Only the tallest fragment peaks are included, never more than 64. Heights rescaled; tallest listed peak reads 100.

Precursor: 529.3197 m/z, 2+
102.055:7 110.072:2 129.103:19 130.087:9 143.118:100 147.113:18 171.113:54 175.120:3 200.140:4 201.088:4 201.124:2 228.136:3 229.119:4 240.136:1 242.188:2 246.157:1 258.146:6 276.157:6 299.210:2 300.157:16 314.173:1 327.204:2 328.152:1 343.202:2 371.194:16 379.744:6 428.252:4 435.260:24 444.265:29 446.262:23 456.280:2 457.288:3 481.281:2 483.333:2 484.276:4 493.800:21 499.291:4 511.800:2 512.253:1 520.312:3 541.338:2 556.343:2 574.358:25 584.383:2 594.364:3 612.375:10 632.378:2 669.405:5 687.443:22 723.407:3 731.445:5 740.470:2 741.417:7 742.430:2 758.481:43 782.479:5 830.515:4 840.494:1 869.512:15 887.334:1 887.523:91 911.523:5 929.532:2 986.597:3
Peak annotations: imm(E) 102.06, a2 143.12, b2 171.11, internal AE 201.09, internal LS 201.12, internal KL 242.19, y3-H2O 258.15, y3 276.16, internal KLG 299.21, a4 343.20, b4 371.19, y5-H2O 428.25, b9²⁺ 435.26, y9²⁺ 444.27, y5 446.26, b5-H2O 481.28, b5 499.29, precursor-H2O²⁺ 520.31, y6-H2O 541.34, a6 584.38, b6-H2O 594.36, b6 612.38, y7 687.44, b8 782.48, b9 869.51, y9 887.52
Top candidate: VAAEKLGLSGL 0.60; alternatively VAEAKLGLSGL 0.40
Neutral mass: 1056.625 Da

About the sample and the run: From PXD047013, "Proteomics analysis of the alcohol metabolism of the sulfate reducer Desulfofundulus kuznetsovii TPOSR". The sample was taken from Desulfofundulus sp. TPOSR. The sample: strain: TPOSR (DSM 110707); genome: GCF_011393055.1; material: cells; treatment: lactate (20 mM) as electron donor; time: mid-exponential phase. Proteolytic enzyme: trypsin. Spectra were acquired by HCD fragmentation; the instrument was Orbitrap Exploris 480.